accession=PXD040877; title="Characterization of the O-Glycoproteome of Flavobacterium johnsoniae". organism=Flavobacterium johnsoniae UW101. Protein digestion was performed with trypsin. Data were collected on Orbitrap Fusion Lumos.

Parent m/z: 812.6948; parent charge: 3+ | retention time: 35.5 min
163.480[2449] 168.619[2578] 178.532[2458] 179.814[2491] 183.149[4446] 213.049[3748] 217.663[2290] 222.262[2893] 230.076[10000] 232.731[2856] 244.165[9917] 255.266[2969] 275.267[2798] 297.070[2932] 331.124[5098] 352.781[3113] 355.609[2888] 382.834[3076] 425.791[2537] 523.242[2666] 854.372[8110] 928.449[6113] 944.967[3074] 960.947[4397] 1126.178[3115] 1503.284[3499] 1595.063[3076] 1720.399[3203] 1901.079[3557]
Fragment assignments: b2-NH3 at 213.049; b2 at 230.076; y2 at 244.165; b3 at 331.124; b5-H2O at 523.242; y8 at 854.372
Potential peptides:
1. NDTPIIGHYDVNNEGSGDMYPK - 60%